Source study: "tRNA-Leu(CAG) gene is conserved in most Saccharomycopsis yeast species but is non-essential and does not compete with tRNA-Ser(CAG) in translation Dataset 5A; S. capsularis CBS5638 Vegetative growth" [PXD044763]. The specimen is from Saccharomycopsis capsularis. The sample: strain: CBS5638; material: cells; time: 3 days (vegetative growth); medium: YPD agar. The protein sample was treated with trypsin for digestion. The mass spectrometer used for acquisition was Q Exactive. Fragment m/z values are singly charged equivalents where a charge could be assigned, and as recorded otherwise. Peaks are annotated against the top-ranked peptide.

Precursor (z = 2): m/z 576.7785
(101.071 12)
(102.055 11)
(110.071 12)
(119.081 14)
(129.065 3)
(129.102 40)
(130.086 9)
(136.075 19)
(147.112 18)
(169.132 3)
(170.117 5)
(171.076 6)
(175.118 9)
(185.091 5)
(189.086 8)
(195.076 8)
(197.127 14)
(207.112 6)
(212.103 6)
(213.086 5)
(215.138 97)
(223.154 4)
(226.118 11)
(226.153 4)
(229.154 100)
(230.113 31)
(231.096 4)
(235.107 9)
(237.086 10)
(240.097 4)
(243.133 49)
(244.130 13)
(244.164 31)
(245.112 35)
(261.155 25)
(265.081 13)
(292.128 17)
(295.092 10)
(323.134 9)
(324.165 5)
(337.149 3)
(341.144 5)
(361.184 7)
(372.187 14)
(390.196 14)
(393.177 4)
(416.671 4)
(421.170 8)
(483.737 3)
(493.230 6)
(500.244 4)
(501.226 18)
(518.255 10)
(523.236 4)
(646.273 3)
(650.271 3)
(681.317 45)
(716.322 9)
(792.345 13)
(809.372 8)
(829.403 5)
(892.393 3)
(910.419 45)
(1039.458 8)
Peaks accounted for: 147.112 = y_1, 261.155 = y_2, 390.196 = y_3, 518.255 = y_4, 681.317 = y_5, 809.372 = y_6, 910.419 = y_7, 1039.458 = y_8, 243.133 = b_2, 892.393 = b_7, 129.102 = y_1-H2O, 130.086 = y_1-NH3, 244.130 = y_2-NH3, 372.187 = y_3-H2O, 500.244 = y_4-H2O, 501.226 = y_4-NH3, 792.345 = y_6-NH3, 215.138 = a_2, 212.103 = internal TQ-H2O, 213.086 = internal ET-H2O, 230.113 = internal TQ, 231.096 = internal ET, 292.128 = internal QY, 393.177 = internal TQY, 421.170 = internal YQE, 101.071 = Q immonium, 102.055 = E immonium, 136.075 = Y immonium
Best match: LETQYQENK - firm
Mods: none; Elemental formula: C49H77N13O19; Precursor error: -3.0 ppm; Backbone bonds with an ion: 8 of 8; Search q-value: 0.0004; Precursor neutral mass: 1151.542 Da